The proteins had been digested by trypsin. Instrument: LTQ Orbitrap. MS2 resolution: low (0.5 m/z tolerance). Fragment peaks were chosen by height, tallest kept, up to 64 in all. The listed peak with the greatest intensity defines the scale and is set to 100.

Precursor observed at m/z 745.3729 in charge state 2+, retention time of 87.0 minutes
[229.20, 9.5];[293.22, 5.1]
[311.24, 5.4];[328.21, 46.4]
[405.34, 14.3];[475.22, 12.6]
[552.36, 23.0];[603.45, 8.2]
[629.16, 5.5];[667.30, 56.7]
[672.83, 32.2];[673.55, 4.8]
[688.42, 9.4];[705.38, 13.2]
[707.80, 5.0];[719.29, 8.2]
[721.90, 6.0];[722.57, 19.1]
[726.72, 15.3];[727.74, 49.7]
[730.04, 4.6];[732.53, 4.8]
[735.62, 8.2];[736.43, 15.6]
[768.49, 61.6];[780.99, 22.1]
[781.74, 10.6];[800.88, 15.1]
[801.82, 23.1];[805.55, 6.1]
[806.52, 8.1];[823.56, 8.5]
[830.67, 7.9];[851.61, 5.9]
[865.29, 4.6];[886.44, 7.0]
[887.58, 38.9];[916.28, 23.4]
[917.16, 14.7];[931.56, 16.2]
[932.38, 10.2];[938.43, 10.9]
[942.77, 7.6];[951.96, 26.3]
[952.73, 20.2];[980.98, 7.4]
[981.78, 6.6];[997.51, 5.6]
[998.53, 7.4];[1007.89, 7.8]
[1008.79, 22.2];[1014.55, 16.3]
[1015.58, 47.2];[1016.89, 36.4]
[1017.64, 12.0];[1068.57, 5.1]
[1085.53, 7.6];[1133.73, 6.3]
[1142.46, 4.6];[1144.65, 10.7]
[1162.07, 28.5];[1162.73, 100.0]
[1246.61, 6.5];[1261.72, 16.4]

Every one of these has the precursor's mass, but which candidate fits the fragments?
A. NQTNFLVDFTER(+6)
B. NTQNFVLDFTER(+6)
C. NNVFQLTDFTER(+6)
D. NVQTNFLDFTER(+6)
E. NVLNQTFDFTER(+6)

It's C: NNVFQLTDFTER(+6).

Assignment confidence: 99%
Fragment annotation:
229.20,b2
293.22,y2-NH3
311.24,b3-NH3
328.21,b3
475.22,b4
603.45,b5
673.55,y5
688.42,y11++ or a6
736.43,p-H2O++
887.58,y7
997.51,y8-H2O
998.53,y8-NH3
1015.58,y8
1144.65,y9-H2O
1162.73,y9
1261.72,y10